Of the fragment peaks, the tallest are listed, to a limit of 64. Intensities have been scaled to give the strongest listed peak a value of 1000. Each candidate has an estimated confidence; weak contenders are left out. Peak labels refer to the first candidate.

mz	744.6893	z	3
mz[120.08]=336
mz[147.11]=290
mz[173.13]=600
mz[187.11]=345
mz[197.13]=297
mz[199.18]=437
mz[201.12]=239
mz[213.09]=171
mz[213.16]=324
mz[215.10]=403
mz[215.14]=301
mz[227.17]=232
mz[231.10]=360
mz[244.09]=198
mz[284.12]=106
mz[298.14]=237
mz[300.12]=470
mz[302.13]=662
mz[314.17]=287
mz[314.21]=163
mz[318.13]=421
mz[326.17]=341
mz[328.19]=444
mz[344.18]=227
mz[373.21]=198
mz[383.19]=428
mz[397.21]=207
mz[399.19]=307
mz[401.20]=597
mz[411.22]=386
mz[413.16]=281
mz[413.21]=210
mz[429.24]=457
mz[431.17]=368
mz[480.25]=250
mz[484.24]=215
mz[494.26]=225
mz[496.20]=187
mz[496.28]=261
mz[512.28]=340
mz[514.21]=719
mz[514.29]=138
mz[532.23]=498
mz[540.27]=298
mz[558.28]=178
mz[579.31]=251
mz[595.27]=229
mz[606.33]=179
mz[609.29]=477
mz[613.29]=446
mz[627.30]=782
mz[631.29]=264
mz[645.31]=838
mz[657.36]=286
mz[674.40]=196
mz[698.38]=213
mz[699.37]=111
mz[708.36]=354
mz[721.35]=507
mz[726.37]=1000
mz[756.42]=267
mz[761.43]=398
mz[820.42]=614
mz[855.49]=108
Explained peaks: y1 at 147.11; y6 at 606.33; y7 at 721.35; y8 at 820.42; b2 at 227.17; y7-CH4SO at 657.36; y8-CH4SO at 756.42; y9-CH4SO at 855.49; a2 at 199.18; immonium F at 120.08
Match: LIGADADFFSEM(+15.99)VVDAAM(+15.99)AVK [90%]
Modifications: oxidation on M12 and oxidation on M18
Calculated monoisotopic mass: 2231.0490 Da
Share of listed intensity explained: 15%
Backbone bonds with an ion: 5 of 20
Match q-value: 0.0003
Protein match: T-complex protein 1 subunit alpha (LOC113496858, A0A7E5VV65)
Protein positions: 163-183
Organism: Trichoplusia ni
Neutral mass: 2231.046 Da
Residues whose order the peaks leave open: G3-V13, A16-V20

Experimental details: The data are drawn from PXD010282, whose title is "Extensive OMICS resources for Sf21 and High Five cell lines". Species in the dataset: Spodoptera frugiperda and Trichoplusia ni. The peptides result from digestion with trypsin. Peaks come from MaxQuant's processed lists, in which most multiply charged fragments are given as 1+.